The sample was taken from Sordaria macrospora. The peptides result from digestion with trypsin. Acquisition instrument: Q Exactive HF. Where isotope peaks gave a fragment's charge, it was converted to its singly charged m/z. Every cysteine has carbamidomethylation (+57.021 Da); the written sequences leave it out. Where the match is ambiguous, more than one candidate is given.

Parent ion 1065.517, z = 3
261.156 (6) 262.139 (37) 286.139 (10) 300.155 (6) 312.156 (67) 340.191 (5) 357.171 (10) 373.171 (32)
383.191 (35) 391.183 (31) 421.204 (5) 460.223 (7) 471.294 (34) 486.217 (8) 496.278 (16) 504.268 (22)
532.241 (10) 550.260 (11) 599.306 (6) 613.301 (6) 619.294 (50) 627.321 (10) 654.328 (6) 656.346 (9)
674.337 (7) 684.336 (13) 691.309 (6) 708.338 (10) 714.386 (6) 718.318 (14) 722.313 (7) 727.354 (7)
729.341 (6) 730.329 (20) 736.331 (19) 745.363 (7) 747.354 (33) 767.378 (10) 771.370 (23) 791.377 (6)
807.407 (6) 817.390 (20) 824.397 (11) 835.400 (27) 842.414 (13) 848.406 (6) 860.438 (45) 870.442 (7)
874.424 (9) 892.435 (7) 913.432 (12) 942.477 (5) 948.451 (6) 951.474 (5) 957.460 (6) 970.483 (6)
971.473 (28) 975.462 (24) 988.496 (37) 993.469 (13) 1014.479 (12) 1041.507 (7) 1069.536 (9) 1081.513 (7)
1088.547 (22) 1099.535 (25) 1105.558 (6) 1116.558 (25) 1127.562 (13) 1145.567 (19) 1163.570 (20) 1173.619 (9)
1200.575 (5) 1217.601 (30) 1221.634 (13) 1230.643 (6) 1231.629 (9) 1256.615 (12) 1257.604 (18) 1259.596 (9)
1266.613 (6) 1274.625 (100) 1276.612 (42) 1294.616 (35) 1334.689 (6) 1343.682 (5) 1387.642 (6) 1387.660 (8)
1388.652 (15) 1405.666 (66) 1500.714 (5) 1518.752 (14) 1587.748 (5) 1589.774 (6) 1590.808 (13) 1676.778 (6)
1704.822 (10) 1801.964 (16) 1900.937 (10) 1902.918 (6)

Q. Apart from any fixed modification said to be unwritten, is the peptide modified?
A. No modifications to list.

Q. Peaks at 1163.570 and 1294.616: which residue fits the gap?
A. The residue matching the gap of 131.046 is methionine (M), residue mass 131.040.

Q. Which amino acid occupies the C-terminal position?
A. The residue is lysine (K).

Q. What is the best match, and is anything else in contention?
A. LGDYTWVGTLGMPVDALMGTQQLQDIEDK, 99%

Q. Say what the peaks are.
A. 262.139 [y2], 286.139 [b3], 300.155 [int DAL], 312.156 [int PVD], 373.171 [y3-18], 383.191 [int PVDA], 391.183 [y3], 486.217 [int QDIE], 496.278 [int PVDAL], 504.268 [y4], 532.241 [b5-18], 619.294 [y5], 627.321 [int PVDALM], 708.338 [a6], 718.318 [b6-18], 729.341 [y6-18], 730.329 [y6-17], 736.331 [b6], 747.354 [y6], 807.407 [a7], 817.390 [b7-18], 835.400 [b7], 860.438 [y7], 970.483 [y8-18], 971.473 [y8-17], 975.462 [b9-18], 988.496 [y8], 993.469 [b9], 1088.547 [b10-18], 1099.535 [y9-17], 1116.558 [y9], 1145.567 [b11-18], 1163.570 [b11], 1200.575 [y10-17], 1217.601 [y10], 1256.615 [y11-18], 1257.604 [y11-17], 1266.613 [a12], 1274.625 [y11], 1276.612 [b12-18], 1294.616 [b12], 1387.660 [y12-18], 1405.666 [y12], 1518.752 [y13], 1587.748 [b15-18], 1589.774 [y14], 1704.822 [y15], 1900.937 [y17], 1902.918 [b18-18]

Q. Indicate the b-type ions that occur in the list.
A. b3, b6, b7, b9, b11 and b12.

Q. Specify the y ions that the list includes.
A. y2, y3, y4, y5, y6, y7, y8, y9, y10, y11, y12, y13, y14, y15 and y17.

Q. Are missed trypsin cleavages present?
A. No missed sites.

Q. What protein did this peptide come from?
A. Uncharacterized protein (SMACR_01474, A0A8S8ZUC3), residues 187 to 215.